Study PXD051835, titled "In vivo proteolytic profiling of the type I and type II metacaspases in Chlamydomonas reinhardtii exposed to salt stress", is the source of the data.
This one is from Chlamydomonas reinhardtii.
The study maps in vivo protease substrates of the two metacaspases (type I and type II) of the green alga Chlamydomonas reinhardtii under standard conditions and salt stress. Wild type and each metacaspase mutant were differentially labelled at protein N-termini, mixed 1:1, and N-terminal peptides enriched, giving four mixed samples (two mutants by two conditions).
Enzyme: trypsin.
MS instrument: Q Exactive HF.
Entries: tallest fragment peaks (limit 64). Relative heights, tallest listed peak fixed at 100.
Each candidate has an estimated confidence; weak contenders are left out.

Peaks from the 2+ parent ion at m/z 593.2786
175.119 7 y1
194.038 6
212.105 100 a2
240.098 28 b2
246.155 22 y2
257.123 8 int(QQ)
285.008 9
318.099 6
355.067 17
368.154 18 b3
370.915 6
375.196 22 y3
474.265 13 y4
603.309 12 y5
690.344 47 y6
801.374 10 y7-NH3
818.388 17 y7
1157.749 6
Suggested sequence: [-17.0265]-QQQQSEVEAR (99%)
Modifications: cyclisation to pyroglutamate on the N-terminus
Formula: C47H76N16O20
Calculated mass: 1184.5422 Da
Backbone bonds with an ion: 8 of 9
Protein match: Uncharacterized protein (CHLRE_14g631250v5, A0A2K3CYS5)
Protein's organism: Chlamydomonas reinhardtii
Precursor neutral mass: 1184.543 Da